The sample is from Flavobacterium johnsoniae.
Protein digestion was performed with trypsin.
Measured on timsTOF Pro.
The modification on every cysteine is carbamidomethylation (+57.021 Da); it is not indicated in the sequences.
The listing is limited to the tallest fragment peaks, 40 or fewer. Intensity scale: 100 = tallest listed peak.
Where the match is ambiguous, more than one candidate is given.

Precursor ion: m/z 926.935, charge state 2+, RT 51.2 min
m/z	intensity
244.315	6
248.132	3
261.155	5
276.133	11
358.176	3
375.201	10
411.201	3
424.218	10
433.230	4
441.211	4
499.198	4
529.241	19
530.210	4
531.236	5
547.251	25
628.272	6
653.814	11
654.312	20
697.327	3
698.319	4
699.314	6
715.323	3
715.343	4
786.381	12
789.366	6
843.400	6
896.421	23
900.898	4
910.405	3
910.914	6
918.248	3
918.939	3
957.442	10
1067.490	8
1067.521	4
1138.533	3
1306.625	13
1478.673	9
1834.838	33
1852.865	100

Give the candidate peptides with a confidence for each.
QFVGDPAAGNPNNFYGGK
How sure: 0.99
Lower-ranked matches: none

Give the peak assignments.
261.16 y3
276.13 b2
358.18 b3-NH3
375.20 b3
411.20 internal-PAAGN
424.22 y4
529.24 b5-H2O
547.25 b5
653.81 y13 2+
697.33 b7-H2O
698.32 b7-NH3
715.34 b7
786.38 b8
789.37 y16 2+
843.40 b9
896.42 y8
957.44 b10
1067.49 y10
1138.53 y11
1306.63 y13
1478.67 y15
1852.87 precursor

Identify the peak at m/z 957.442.
The peak at m/z 957.442 is assigned to b10, which represents the first 10 residues (QFVGDPAAGN), charge 1+.